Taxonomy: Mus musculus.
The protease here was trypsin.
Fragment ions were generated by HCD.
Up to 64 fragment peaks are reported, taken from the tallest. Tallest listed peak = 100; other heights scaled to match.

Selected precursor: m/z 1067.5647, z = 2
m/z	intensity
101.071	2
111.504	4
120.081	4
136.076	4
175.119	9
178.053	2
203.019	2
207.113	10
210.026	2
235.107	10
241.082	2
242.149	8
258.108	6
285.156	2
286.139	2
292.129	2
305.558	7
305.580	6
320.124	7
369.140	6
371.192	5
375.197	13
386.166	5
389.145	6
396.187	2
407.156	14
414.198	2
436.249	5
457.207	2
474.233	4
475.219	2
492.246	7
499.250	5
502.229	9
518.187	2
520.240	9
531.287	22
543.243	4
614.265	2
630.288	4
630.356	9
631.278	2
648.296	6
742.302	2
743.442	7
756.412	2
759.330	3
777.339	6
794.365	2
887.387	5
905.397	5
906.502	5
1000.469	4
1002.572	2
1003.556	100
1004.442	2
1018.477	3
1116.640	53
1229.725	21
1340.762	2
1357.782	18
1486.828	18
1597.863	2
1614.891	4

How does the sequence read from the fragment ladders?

With a charge of 2+, the precursor at m/z 1067.5647 amounts to 2133.115 Da as a neutral molecule.

y ions read from the C-terminal end; the starting point is water plus a proton (19.018):
y1 175.119: +156.101 = R
y3 375.197: +200.078 = a gap consistent with A + E
y 531.287: +156.090 = a gap consistent with R, or G + V
y 630.356: +99.069 = V
y 743.442: +113.086 = L/I
y 906.502: +163.060 = Y
y 1003.556: +97.054 = P
y 1116.640: +113.084 = L/I
y 1229.725: +113.085 = L/I
y 1357.782: +128.057 = Q
y 1486.828: +129.046 = E
y 1614.891: +128.063 = Q
Subtract the last y ion from the whole peptide (MH+): 519.23 = a stretch of undetermined residues

b ladder, starting at 1.007 for a proton, read from the N-terminus:
b2 235.107: +234.100 = a gap consistent with A + Y, or F + S, or H + P
b3 292.129: +57.022 = G
b4 407.156: +115.027 = D
b5 520.240: +113.084 = L/I
b6 648.296: +128.056 = Q
b7 777.339: +129.043 = E
b8 905.397: +128.058 = Q
b9 1018.477: +113.080 = L/I

What the steps support is [gap 234.100]GDLQEQLLPYLV[gap 156.090][gap 200.078]R; they leave the rest open. Read L as L or I.

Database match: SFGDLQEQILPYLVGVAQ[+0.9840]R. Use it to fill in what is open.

Gap 234.100 -> SF (234.100)
Gap 156.090 -> GV (156.090)
Gap 200.078 -> AQ[+0.9840] (200.080)
Whole peptide: calculated 2133.111 Da, measured 2133.115.

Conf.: 95%
What each peak is: 1003.556 y9 | 1116.640 y10 | 531.287 y5 | 1229.725 y11 | 1486.828 y13 | 1357.782 y12 | 407.156 b4 | 375.197 y3 | 235.107 b2 | 207.113 a2 | 175.119 y1 | 502.229 b5-H2O | 630.356 y6 | 520.240 b5 | 242.149 internal-LQ | 320.124 internal-FGD | 492.246 a5 | 743.442 y7 | 648.296 b6 | 389.145 b4-H2O | 777.339 b7 | 258.108 internal-QE | 386.166 internal-QEQ | 371.192 internal-LQE | 905.397 b8 | 499.250 internal-LQEQ | 906.502 y8 | 887.387 b8-H2O | 120.081 immonium F | 630.288 b6-H2O | 136.076 immonium Y | 1000.469 b9-H2O | 1614.891 y14 | 1018.477 b9 | 759.330 b7-H2O | 286.139 internal-GDL | 292.129 b3 | 414.198 internal-GDLQ | 101.071 immonium Q | 631.278 b6-NH3 | 1597.863 y14-NH3 | 1340.762 y12-NH3